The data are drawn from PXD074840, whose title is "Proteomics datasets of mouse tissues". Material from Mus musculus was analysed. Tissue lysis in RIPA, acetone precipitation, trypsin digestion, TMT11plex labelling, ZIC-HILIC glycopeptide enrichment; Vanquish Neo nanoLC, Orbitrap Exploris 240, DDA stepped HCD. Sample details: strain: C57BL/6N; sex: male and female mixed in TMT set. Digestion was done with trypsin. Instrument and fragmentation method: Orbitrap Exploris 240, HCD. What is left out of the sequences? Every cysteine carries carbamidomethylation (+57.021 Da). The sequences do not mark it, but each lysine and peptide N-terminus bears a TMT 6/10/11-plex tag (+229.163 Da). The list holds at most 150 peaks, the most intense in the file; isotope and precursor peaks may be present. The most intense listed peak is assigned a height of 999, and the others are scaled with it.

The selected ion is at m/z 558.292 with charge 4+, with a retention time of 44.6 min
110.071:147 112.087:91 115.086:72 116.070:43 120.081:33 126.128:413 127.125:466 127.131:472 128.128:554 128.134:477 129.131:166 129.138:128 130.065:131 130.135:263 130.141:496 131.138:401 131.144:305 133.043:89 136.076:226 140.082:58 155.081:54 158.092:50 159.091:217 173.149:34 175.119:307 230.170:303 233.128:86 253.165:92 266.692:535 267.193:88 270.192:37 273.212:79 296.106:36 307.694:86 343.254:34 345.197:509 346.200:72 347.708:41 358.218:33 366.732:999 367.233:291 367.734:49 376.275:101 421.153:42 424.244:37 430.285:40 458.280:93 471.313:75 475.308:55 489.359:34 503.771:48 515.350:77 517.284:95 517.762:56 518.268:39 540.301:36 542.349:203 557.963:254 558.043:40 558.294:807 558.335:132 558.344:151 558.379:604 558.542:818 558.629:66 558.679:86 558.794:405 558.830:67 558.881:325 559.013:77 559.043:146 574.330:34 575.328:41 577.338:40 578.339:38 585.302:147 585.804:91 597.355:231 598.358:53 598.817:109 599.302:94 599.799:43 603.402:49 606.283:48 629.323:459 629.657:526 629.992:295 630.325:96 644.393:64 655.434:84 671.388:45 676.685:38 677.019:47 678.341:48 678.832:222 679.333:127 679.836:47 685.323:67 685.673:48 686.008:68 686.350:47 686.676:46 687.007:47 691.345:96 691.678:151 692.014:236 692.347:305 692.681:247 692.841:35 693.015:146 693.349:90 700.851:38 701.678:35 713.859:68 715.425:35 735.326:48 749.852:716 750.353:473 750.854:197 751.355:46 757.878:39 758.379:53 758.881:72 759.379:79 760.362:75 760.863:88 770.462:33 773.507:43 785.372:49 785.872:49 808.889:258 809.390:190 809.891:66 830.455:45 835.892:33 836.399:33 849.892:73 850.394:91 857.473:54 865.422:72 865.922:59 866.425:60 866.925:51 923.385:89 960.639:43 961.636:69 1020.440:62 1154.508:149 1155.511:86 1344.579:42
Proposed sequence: DIRPYCYWDAEKR 99%
PTMs: only the fixed ones; Intensity explained: 64%; Backbone bonds with an ion: 12 of 12; Taxon: Mus musculus; Order not shown by the fragments: none
Identified fragments: 175.119 is y1, 266.692 is y2²⁺, 366.732 is y4²⁺, 424.244 is y5²⁺, 517.284 is y6²⁺, 598.817 is y7²⁺, 678.832 is y8²⁺, 760.362 is y9²⁺, 808.889 is y10²⁺, 629.323 is y12³⁺, 345.197 is b1, 458.280 is b2, 307.694 is b3²⁺, 517.762 is b6²⁺, 599.302 is b7²⁺, 749.852 is b9²⁺, 785.372 is b10²⁺, 849.892 is b11²⁺, 158.092 is y1-NH3, 515.350 is y2-NH3, 644.393 is y3-NH3, 715.425 is y4-NH3, 358.218 is y4-NH3²⁺, 830.455 is y5-NH3, 597.355 is b3-NH3, 347.708 is b4-NH3²⁺, 857.473 is b5-NH3, 430.285 is a2, 558.294 is precursor⁴⁺, 270.192 is IR internal, 421.153 is PYC internal, 558.344 is AEK internal, 112.087 is R-NH3 immonium, 133.043 is C(cam) immonium, 136.076 is Y immonium, 159.091 is W immonium, 230.170 is intact tag, 126.128 is reporter ion, 127.125 is reporter ion, 127.131 is reporter ion, 128.128 is reporter ion, 128.134 is reporter ion, 129.131 is reporter ion, 129.138 is reporter ion, 130.135 is reporter ion, 130.141 is reporter ion, 131.138 is reporter ion, 131.144 is reporter ion, 267.193 is y2²⁺+i, 346.200 is b1+i, 367.233 is y4²⁺+i, 367.734 is y4²⁺+2i, 518.268 is b6²⁺+i, 598.358 is b3-NH3+i, 599.799 is b7²⁺+i, 629.657 is y12³⁺+i, 629.992 is y12³⁺+2i, 630.325 is y12³⁺+3i, 679.333 is y8²⁺+i, 679.836 is y8²⁺+2i, 750.353 is b9²⁺+i, 750.854 is b9²⁺+2i, 751.355 is b9²⁺+3i, 760.863 is y9²⁺+i, 785.872 is b10²⁺+i, 809.390 is y10²⁺+i, 809.891 is y10²⁺+2i, 850.394 is b11²⁺+i